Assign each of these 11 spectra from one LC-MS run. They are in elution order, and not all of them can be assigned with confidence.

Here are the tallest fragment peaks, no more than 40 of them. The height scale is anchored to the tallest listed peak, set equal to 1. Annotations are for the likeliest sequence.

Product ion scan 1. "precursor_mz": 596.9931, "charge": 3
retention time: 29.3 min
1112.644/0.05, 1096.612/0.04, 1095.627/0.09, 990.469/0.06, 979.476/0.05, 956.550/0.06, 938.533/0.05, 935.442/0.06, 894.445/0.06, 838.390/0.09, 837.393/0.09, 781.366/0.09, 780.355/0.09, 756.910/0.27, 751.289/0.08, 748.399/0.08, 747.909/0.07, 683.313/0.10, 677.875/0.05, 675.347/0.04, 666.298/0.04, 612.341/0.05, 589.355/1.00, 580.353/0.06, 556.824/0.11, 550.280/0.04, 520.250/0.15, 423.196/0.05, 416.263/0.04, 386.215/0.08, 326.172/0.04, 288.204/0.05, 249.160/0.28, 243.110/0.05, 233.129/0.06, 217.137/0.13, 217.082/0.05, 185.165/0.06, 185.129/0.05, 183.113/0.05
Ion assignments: {"1112.644": "y9+", "556.824": "y9++", "677.875": "y11++ +NQ", "756.910": "y13++ +GT", "1095.627": "y9-NH3+", "612.341": "y10-NH3++", "747.909": "y13-H2O++", "748.399": "y13-NH3++", "249.160": "a2+", "326.172": "internal PEV"}
Top candidate: YIGTNQPEVLTEIRR (low)

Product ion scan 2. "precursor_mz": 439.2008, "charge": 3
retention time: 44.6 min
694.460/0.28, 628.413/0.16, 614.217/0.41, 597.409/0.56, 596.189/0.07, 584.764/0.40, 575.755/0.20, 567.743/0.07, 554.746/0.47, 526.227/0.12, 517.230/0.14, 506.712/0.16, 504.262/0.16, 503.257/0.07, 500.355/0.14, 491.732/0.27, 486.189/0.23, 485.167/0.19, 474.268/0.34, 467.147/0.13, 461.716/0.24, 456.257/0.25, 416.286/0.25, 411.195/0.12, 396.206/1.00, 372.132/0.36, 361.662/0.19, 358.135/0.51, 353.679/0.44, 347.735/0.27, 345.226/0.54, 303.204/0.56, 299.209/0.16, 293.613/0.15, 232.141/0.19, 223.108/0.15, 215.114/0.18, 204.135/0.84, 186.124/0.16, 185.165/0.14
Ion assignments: {"232.141": "y2+ +GR", "345.226": "y3+ +L", "474.268": "y4+ +E", "584.764": "y10++", "614.217": "b5+", "215.114": "y2-NH3+", "456.257": "y4-H2O+", "575.755": "y10-H2O++", "467.147": "internal GE(ca)IE"}
Top candidate: FGEIEEVELGR with a calcium ion in place of two protons (+37.947 Da); the site is not settled (high)

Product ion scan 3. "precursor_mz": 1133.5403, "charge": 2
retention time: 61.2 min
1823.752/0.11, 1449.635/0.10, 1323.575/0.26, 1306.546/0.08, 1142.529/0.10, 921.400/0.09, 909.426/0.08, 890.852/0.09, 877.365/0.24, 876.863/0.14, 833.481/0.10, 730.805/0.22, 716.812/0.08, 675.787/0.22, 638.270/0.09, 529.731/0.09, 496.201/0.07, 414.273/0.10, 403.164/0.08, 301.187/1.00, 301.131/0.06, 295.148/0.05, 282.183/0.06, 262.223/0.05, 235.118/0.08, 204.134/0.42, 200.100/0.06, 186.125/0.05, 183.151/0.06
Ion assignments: {"204.134": "y2+ +GK", "301.187": "y3+ +P", "414.273": "y4+ +L", "403.164": "b4+", "730.805": "b12++", "876.863": "b14++ +YE", "186.125": "y2-H2O+", "301.131": "internal NW", "877.365": "b14++ M+1"}
Top candidate: MGVDPWHNWEAHYEVLPGK picked at isotope +1 (high)
Order taken from the database: M1-D4, P5-H12, Y13-E14, G18-K19

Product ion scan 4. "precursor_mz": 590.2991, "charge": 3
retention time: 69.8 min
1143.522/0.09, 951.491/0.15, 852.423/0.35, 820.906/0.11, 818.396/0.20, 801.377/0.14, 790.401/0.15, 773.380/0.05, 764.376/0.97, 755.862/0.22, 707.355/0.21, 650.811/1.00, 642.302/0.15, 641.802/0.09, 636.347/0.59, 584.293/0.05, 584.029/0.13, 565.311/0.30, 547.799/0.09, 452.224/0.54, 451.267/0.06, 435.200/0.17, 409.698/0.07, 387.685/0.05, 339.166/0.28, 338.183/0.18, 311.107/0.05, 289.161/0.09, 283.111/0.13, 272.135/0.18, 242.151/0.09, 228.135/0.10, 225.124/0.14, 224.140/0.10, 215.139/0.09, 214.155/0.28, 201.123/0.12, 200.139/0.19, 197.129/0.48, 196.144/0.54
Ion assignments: {"289.161": "y2+ +NR", "452.224": "y3+ +Y", "565.311": "y4+ +I", "636.347": "y5+ +A", "852.423": "y7+ +SE", "951.491": "y8+ +V", "650.811": "y11++ +PTE(na)", "707.355": "y12++ +L", "764.376": "y13++ +N", "242.151": "b2+ +QI", "818.396": "b7+", "272.135": "y2-NH3+", "435.200": "y3-NH3+", "641.802": "y11-H2O++", "642.302": "y11-NH3++", "755.862": "y13-NH3++", "224.140": "b2-H2O+", "225.124": "b2-NH3+", "338.183": "b3-H2O+", "339.166": "b3-NH3+", "451.267": "b4-H2O+", "801.377": "b7-NH3+", "214.155": "a2+", "584.293": "precursor-H2O+++", "200.139": "internal IN-CO", "228.135": "internal IN"}
Top candidate: QINLPTEVSEAIYNR with a sodium ion in place of a proton (+21.982 Da) (unlocalised) (high)

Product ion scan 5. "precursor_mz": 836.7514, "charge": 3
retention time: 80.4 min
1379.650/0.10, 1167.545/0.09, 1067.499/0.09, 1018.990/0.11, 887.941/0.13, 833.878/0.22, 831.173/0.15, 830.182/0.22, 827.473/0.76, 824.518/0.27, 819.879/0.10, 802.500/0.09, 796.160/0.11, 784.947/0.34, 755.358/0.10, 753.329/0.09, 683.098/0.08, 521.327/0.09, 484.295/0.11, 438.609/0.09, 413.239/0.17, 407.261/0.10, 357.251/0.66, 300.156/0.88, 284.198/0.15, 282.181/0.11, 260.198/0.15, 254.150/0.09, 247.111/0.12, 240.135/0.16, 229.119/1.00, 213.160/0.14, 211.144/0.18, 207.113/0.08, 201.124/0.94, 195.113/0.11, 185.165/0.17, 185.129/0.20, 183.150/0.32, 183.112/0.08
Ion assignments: {"260.198": "y2+ +LK", "357.251": "y3+ +P", "1379.650": "y11+", "887.941": "y16++", "229.119": "b2+ +DL", "300.156": "b3+ +A", "413.239": "b4+ +L", "1018.990": "b19++", "1067.499": "b20-H2O++", "201.124": "a2+", "183.150": "internal PL-CO", "185.129": "internal LA", "211.144": "internal PL", "240.135": "internal AAP", "254.150": "internal PGV"}
Top candidate: DLALAYSPGVAAPC(cam)LEIEKDPLK with a calcium ion in place of two protons (+37.947 Da); the site is not settled (low)

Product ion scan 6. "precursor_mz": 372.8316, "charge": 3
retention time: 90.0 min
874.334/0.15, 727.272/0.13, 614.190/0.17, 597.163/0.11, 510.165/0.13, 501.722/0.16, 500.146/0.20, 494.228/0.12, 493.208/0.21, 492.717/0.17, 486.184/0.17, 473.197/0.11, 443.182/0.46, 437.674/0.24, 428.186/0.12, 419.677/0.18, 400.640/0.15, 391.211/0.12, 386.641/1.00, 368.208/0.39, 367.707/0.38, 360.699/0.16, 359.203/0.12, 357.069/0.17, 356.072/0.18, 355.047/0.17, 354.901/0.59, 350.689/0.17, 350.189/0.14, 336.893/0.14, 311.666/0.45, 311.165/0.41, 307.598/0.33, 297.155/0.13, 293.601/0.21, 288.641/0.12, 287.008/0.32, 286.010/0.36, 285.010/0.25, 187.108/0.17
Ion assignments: {"437.674": "y7++", "494.228": "y8++ +I", "727.272": "b6+", "187.108": "y2-NH3+"}
Top candidate: EIPPHDWGK with a calcium ion in place of two protons (+37.947 Da); the site is not settled (very low)

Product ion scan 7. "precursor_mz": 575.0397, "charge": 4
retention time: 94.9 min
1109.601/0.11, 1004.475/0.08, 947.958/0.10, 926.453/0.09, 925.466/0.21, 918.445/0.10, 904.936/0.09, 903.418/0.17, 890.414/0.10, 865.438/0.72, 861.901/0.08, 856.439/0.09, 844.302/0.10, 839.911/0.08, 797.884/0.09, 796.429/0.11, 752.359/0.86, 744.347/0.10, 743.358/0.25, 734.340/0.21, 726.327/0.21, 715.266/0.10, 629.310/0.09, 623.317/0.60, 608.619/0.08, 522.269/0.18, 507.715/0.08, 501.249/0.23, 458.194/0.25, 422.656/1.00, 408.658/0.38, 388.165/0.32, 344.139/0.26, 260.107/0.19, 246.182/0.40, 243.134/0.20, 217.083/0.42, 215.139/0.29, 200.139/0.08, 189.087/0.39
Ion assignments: {"246.182": "y2+ +VK", "217.083": "b2+ +SE", "715.266": "b6+", "844.302": "b7+ +E", "861.901": "b15++", "903.418": "b16-H2O++", "189.087": "a2+"}
Top candidate: SELEAFEVALENVRPTVEVK plus a calcium ion in place of two protons (+37.947 Da), site not determined (low)

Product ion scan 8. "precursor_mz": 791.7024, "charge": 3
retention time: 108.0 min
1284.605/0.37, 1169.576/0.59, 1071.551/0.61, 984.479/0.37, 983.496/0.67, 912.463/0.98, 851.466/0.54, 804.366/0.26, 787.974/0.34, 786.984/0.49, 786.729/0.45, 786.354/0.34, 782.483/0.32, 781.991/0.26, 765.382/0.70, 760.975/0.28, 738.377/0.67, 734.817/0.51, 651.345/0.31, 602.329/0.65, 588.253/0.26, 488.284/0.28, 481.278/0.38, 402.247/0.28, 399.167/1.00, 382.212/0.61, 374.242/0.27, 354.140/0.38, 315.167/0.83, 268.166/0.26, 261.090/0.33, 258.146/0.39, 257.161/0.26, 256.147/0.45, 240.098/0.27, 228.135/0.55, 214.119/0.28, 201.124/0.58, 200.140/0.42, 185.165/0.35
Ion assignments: {"402.247": "y3+ +QVR", "602.329": "y5+ +AE", "912.463": "y7+ +FY", "983.496": "y8+ +A", "1169.576": "y9+ +W", "1284.605": "y10+ +D", "804.366": "b8+", "257.161": "y2-NH3+", "240.098": "b2-NH3+", "354.140": "b4-NH3+", "786.354": "b8-H2O+", "399.167": "internal PWD"}
Top candidate: QQGGFSAQPWDWAFYAEQVR picked at isotope +2 (high)
Order taken from the database: Q1-Q8, P9-W10, F14-Y15, A16-E17, Q18-R20

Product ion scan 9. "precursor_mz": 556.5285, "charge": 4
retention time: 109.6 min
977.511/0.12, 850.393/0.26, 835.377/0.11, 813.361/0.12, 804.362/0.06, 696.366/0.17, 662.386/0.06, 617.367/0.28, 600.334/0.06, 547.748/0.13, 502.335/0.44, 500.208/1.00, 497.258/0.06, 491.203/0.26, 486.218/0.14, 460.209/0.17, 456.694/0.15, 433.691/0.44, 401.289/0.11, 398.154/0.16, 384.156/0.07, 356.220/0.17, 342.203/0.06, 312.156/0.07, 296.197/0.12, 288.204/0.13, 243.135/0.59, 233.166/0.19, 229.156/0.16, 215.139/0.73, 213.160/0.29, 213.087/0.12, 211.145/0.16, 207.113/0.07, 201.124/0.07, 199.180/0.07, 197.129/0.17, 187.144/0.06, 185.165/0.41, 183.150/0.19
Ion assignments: {"288.204": "y2+ +IR", "401.289": "y3+ +I", "502.335": "y4+ +T", "617.367": "y5+ +D", "977.511": "y8+ +TC(cam)V", "835.377": "y14++", "243.135": "b2+ +IE", "356.220": "b3+ +I", "600.334": "y5-NH3+", "215.139": "a2+", "296.197": "internal VVP", "312.156": "internal VPD", "342.203": "internal EIV"}
Top candidate: IEIVVPDDIVDTC(cam)VDTIIR plus a calcium ion in place of two protons (+37.947 Da), site not determined (low)

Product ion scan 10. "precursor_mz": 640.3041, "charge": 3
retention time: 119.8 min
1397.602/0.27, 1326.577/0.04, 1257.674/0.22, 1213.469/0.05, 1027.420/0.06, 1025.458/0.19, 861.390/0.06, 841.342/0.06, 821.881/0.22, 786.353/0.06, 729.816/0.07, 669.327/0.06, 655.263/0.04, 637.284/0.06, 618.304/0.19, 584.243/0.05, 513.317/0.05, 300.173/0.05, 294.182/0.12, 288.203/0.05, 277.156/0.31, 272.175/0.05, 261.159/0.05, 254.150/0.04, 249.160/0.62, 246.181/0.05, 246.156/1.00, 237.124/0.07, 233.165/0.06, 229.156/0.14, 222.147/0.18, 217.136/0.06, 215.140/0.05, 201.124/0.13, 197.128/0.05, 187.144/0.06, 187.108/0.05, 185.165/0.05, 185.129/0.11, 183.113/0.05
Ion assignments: {"246.156": "y2+ +AR", "618.304": "y5+ +WAD", "861.390": "y8+ +GAD", "729.816": "y13++", "786.353": "y14++ +I", "821.881": "y15++ +A", "277.156": "b2+ +YL", "669.327": "b6+", "249.160": "a2+", "185.129": "internal LA", "233.165": "internal LF-CO", "261.159": "internal LF"}
Top candidate: YLAIADELFGADWADAR plus a sodium ion in place of a proton (+21.982 Da), site not determined (low)

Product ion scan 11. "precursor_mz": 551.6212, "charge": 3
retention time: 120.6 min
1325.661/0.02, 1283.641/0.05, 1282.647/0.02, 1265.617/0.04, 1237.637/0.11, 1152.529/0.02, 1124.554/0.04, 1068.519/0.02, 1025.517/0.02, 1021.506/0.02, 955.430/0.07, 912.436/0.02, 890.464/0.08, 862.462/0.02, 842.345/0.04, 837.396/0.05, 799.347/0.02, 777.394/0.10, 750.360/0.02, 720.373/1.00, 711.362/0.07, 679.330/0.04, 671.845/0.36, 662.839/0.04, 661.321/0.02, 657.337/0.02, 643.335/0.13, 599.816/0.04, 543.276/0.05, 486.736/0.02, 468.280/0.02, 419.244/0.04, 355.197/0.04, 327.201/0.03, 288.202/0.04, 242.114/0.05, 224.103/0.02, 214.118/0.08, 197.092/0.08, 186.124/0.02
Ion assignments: no ion series assigned
Top candidate: no peptide assigned

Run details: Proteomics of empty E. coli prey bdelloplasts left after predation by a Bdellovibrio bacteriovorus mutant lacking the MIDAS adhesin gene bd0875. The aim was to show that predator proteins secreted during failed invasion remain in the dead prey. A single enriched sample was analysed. Recorded for this sample: organism: Escherichia coli prey with Bdellovibrio bacteriovorus predator; strain: B. bacteriovorus HD100 Δbd0875 on E. coli S17-1; material: empty bdelloplasts enriched by Percoll gradient; genotype: predator deletion of bd0875 (MIDAS adhesin). The proteins were cleaved with trypsin. Instrument: Q Exactive (fragmentation by HCD).